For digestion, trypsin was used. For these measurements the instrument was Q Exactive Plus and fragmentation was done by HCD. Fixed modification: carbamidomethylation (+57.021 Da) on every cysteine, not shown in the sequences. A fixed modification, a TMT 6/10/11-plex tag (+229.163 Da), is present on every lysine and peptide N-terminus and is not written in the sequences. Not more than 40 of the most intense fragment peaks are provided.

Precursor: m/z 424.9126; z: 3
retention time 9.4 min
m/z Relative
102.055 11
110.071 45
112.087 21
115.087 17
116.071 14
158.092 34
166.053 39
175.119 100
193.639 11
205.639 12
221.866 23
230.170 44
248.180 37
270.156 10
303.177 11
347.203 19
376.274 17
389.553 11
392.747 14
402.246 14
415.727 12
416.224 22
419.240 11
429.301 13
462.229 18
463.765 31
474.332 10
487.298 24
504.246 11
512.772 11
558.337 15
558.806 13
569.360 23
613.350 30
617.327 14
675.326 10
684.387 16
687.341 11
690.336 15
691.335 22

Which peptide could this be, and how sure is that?
RLSPQDTAR
Probability correct: 99%

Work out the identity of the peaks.
ion	m/z
imm(R-NH3)	112.09
y1-NH3	158.09
y1	175.12
b1(2+)	193.64
tag ion	230.17
y3	347.20
precursor-NH3(3+)	419.24
y4	462.23
b6(2+)	463.77
b3-NH3	569.36
y6	687.34

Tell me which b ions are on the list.
b1 and b6.

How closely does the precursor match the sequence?
The theoretical value, m/z 424.9122, yields a relative error of +0.8 ppm.

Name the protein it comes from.
Pyruvate, water dikinase (DQK91_09765, A0A6P1ZKS1), residues 593 to 601; number of other genes with the same peptide: 1.

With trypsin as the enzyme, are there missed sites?
1, located after R1.